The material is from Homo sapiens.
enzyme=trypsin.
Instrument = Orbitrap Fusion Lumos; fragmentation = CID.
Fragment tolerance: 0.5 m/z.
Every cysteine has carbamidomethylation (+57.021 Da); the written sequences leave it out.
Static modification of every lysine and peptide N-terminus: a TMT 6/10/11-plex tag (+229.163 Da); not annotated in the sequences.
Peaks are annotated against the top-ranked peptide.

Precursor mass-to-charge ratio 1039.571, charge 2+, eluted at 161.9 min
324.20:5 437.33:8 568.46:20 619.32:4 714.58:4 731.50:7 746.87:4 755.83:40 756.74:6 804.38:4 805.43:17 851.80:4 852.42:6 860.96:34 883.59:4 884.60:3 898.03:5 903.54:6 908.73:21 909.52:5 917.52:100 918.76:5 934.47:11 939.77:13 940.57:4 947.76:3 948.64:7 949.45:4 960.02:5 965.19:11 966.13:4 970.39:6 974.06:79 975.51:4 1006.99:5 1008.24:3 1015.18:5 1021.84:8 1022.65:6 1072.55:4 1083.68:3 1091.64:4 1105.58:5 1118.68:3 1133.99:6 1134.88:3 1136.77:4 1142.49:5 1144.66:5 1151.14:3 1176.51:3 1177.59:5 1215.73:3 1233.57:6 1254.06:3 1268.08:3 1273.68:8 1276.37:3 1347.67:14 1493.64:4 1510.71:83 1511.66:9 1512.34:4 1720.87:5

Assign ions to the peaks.
568.46 is y5, 619.32 is b3, 731.50 is y6, 805.43 is b5, 934.47 is b6, 1105.58 is b8, 1144.66 is y10, 1215.73 is b9-H2O, 1233.57 is b9, 1273.68 is y11, 1347.67 is b10, 1493.64 is b11-NH3, 1510.71 is b11, 1511.66 is b11 isotope, 1720.87 is b13

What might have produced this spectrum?
FLESVEGNQNYPLLLL
Confidence: secure
Lower-ranked matches: none found

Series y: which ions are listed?
y5, y6, y10 and y11.

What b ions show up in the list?
b3, b5, b6, b8, b9, b10, b11 and b13.

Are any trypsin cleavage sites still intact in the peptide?
It has none.

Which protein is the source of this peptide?
Exportin-2 (CSE1L, P55060), residues 32 to 47.